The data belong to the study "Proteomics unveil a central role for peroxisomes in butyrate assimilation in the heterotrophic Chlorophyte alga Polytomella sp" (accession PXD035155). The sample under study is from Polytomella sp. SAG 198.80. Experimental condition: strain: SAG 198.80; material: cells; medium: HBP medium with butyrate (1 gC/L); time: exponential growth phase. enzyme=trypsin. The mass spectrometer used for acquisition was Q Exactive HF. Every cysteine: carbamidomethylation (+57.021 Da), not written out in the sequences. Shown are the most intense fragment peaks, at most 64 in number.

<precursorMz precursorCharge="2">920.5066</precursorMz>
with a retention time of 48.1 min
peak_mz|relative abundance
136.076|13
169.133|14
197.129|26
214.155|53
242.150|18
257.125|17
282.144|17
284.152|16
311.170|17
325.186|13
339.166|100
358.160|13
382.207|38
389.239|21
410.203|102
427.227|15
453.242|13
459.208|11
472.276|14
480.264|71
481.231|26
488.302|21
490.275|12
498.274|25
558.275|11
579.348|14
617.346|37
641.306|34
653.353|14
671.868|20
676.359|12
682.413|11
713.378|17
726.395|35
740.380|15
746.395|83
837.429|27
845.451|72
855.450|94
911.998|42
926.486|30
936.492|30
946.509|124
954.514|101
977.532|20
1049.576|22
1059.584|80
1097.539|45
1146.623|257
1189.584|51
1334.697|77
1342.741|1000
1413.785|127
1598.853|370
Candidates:
- QIGGAAPVSLTVEEVLEK (prob. 0.99)
Formula: C81H138N20O28
Theoretical neutral mass: 1838.9989 Da
Explained intensity: 80%
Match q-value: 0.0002
Measured neutral mass: 1838.999 Da
Stretches of unproven order: Q1-I2, G3-A5, P7-V8, L16-K18
Labelled peaks: y3 389.239, y4 488.302, y5 617.346, y6 746.395, y7 845.451, y8 946.509, y9 1059.584, y10 1146.623, y12 1342.741, y12++ 671.868, y13 1413.785, y16 1598.853, b2 242.150, b5 427.227, b6 498.274, b3-NH3 282.144, b4-NH3 339.166, b5-NH3 410.203, b6-H2O 480.264, b11-H2O 977.532, b14-H2O 1334.697, a2 214.155, parent-NH3++ 911.998, PV-CO internal 169.133, PV internal 197.129, GGAA internal 257.125, VEE internal 358.160, TVEE internal 459.208